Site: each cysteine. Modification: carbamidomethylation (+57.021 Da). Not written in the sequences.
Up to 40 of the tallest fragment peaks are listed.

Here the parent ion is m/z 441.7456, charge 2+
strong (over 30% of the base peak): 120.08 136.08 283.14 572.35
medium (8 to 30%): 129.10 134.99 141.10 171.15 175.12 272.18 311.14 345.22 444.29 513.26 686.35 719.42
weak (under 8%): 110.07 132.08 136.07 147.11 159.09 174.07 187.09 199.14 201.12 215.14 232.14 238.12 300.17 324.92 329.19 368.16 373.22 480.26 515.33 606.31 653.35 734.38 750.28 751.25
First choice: YFGAVIGR
Confidence: confident, 99%
Modified residues: none | Monoisotopic mass: 881.4759 Da | Precursor mass error: +0.8 ppm | Explained intensity: 72% | Order not fixed by the main ion series: none
Peak annotations: 120.08 -> immonium F, 136.08 -> immonium Y, 175.12 -> y1, 232.14 -> y2, 283.14 -> a2, 311.14 -> b2, 345.22 -> y3, 368.16 -> b3, 444.29 -> y4, 515.33 -> y5, 572.35 -> y6, 719.42 -> y7

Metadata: The biological material was derived from Homo sapiens. Fragmented using HCD.